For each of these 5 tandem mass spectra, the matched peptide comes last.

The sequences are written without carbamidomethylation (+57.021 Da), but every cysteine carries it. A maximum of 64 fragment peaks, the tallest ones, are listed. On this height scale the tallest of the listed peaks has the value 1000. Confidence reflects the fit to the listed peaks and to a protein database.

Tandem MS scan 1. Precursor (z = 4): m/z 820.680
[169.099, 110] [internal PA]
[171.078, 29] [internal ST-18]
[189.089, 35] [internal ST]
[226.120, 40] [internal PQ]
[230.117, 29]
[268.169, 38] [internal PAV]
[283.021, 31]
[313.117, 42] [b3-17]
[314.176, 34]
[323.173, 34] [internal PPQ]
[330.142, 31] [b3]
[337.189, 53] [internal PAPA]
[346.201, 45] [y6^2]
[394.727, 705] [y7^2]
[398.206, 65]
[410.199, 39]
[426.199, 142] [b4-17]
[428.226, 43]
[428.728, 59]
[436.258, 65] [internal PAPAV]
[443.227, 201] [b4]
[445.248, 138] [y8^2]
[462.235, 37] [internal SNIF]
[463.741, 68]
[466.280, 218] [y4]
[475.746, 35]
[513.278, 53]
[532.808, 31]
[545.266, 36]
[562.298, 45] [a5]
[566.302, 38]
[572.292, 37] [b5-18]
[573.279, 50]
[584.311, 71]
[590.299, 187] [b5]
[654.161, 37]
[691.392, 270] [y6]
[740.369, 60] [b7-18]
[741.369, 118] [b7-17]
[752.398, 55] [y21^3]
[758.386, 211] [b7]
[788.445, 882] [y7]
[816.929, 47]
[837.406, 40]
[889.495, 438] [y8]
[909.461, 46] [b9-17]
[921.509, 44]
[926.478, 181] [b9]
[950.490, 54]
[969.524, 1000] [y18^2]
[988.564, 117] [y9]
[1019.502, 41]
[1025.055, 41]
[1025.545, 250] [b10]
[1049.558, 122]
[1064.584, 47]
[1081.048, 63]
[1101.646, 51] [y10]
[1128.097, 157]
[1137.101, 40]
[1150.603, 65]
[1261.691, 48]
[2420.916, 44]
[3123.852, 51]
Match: QSNIFPAPAVSTQ(deam)PPSMHSSLLVTPPQPPPR - high
Elemental formula: C147H231N39O44S
Intensity explained: 78%
From protein: Disabled homolog 2 (DAB2, P98082)
Location: 595-625
Neutral mass: 3278.691 Da

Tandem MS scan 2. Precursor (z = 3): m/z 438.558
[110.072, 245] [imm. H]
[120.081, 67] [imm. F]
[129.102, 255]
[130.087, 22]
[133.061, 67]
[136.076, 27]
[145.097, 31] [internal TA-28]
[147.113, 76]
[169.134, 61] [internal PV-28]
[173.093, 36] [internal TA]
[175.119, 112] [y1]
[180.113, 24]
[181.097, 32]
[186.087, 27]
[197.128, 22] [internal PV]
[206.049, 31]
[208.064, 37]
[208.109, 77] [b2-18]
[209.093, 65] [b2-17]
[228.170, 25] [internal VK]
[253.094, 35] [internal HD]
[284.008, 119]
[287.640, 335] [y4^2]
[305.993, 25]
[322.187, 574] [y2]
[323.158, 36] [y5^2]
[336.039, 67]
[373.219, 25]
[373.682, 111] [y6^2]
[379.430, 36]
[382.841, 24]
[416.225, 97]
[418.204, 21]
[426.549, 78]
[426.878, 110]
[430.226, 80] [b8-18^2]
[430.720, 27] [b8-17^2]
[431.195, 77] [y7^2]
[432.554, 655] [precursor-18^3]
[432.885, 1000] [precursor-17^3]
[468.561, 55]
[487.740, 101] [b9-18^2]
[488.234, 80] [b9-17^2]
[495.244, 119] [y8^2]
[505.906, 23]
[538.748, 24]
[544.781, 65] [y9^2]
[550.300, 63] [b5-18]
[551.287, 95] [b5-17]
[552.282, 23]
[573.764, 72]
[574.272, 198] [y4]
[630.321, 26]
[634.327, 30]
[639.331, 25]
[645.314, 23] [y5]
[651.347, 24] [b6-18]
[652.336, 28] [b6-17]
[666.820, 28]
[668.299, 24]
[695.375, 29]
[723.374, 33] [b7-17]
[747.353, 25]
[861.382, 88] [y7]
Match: QPVKDTAHDFR - very high
Elemental formula: C57H88N18O18
Intensity explained: 74%
From protein: E3 ubiquitin-protein ligase TRIM35 (TRIM35, Q9UPQ4)
Location: 135-145
Neutral mass: 1312.652 Da

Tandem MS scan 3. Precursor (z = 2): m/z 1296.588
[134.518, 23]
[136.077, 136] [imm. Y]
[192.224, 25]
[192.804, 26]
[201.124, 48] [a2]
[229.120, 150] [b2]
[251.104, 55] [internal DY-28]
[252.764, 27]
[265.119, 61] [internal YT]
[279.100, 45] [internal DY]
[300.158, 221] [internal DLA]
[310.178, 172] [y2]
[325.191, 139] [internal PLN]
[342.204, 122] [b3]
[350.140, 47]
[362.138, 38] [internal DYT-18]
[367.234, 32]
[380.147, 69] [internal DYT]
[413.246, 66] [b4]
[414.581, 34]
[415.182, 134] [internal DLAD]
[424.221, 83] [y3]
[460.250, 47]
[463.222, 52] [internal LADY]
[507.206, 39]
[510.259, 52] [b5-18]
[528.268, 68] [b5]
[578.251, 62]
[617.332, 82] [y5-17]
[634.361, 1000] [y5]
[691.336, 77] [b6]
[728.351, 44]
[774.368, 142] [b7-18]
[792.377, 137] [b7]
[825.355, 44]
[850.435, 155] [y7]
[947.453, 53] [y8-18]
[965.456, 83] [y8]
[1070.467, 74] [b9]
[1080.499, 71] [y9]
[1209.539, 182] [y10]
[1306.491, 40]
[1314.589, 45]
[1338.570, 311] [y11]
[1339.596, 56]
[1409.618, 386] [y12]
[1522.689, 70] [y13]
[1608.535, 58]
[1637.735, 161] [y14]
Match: LDLADYTYDLAEEDDSEPLNYK - very high
Elemental formula: C114H166N24O45
Intensity explained: 88%
From protein: Bone morphogenetic protein 1 (BMP1, P13497)
Location: 23-44
Neutral mass: 2591.161 Da

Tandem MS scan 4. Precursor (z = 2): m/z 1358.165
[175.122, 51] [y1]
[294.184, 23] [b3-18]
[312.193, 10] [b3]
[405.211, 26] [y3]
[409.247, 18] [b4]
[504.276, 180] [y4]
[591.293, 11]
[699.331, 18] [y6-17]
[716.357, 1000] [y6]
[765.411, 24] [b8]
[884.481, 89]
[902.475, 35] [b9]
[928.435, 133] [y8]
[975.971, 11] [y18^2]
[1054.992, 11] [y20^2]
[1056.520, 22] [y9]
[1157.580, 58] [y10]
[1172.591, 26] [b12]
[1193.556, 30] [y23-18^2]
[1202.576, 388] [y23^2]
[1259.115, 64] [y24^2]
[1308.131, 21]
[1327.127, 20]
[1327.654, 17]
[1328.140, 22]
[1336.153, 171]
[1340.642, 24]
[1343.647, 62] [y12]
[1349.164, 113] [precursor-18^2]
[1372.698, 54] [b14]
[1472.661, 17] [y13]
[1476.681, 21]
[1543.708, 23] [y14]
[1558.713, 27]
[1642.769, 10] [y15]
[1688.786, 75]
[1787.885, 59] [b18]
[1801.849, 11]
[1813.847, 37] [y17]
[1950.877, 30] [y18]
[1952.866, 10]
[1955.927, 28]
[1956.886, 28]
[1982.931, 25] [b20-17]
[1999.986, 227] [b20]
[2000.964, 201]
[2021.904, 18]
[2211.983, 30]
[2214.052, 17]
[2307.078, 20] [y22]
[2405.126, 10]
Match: TPLPPTSAHGNVAEGETKPDPDVTER - very high
Elemental formula: C115H183N33O43
Intensity explained: 77%
From protein: Hemopexin (HPX, P02790)
Location: 24-49
Neutral mass: 2714.315 Da

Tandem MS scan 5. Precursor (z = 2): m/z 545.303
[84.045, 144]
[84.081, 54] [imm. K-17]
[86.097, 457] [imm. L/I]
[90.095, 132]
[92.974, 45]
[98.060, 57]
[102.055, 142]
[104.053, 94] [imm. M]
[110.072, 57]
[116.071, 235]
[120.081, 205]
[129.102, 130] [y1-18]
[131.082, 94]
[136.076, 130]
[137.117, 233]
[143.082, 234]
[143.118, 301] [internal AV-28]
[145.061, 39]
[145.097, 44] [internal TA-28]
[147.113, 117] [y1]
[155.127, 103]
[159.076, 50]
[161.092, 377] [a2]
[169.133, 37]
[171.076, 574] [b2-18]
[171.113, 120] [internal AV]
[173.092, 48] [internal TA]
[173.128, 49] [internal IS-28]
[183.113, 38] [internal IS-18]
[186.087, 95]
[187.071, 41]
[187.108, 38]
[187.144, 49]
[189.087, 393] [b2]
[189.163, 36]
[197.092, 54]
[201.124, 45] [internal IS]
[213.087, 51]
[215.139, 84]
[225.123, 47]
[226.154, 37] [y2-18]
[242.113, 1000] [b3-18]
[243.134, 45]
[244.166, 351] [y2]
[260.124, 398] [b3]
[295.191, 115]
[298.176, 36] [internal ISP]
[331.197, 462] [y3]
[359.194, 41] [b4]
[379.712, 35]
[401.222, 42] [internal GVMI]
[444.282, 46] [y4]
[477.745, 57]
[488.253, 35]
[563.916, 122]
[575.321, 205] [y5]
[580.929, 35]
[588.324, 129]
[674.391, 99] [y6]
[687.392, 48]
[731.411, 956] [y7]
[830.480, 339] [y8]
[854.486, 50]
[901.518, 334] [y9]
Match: STAVGVMISPK - very high
Elemental formula: C47H84N12O15S
Intensity explained: 70%
From protein: Protein phosphatase 1B (PPM1B, O75688)
Location: 132-142
Neutral mass: 1088.591 Da

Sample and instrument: Taxon: Homo sapiens. Frag. method: HCD.